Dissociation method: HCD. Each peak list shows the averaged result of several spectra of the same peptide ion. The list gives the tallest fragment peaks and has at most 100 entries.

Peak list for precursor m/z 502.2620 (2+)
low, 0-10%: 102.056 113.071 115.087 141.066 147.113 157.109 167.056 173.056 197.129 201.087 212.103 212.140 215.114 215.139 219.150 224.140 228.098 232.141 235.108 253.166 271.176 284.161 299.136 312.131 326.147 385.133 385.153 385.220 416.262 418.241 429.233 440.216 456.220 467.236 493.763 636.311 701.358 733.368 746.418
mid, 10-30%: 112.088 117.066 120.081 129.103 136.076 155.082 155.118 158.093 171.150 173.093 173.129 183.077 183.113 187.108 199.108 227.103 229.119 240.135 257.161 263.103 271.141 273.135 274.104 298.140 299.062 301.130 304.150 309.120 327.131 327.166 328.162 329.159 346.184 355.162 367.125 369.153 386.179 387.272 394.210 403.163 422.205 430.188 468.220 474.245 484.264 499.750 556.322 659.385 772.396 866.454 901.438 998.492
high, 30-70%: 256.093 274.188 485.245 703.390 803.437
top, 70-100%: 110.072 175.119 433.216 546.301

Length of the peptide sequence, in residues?
It has 10 residues.

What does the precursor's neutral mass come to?
Applying (m/z − 1.00728) × 2 yields 1002.509 Da.

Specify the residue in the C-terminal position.
R = arginine.

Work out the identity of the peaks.
m/z 175.119: y(1) +R
m/z 346.184: y(3) +GN
m/z 433.216: y(4) +S
m/z 546.301: y(5) +L
m/z 659.385: y(6) +L
m/z 746.418: y(7) +S
m/z 803.437: y(8) +G
m/z 201.087: b(2) +EA
m/z 157.109: y(1)-H2O
m/z 158.093: y(1)-NH3
m/z 329.159: y(3)-NH3
m/z 429.233: y(9)-NH3++
m/z 183.077: b(2)-H2O
m/z 327.131: b(4)-H2O
m/z 440.216: b(5)-H2O
m/z 102.056: a(1)
m/z 173.093: a(2)
m/z 112.088: R-NH3 immonium

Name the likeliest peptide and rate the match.
EAGSLLSGNR [almost certain, 99%]

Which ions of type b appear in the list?
b2.

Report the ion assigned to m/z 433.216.
The ion y(4) accounts for m/z 433.216: the last 4 residues (SGNR), charge 1+.

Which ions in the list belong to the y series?
y1, y3, y4, y5, y6, y7 and y8.